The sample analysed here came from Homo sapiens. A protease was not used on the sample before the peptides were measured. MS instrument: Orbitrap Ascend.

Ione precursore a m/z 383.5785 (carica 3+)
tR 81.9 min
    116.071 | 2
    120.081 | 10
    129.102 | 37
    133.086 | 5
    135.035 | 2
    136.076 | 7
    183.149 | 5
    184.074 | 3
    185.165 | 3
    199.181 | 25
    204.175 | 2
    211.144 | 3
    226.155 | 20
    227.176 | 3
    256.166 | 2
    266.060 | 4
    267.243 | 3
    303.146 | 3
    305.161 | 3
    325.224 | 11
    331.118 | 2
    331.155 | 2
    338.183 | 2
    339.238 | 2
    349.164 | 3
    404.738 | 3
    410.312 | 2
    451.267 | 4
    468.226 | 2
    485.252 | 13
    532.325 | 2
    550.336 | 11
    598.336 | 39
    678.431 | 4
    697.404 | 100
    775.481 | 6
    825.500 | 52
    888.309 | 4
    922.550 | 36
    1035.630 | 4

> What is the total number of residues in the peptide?
Number of residues: 9.

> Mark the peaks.
imm(F) (120.08), imm(Y) (136.08), internal LP-CO (183.15), a2 (199.18), internal LP (211.14), internal PK (226.16), b2 (227.18), y2-NH3 (305.16), internal PKV (325.22), internal LPK (339.24), y6-NH3++ (404.74), y3-NH3 (468.23), y3 (485.25), internal VIYR (532.33), y4 (598.34), y5 (697.40), y6 (825.50), y7 (922.55), y8 (1035.63)

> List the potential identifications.
* ILPKVIYRF [99%]

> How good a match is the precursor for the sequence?
Expected m/z 383.5779; deviation +1.7 ppm.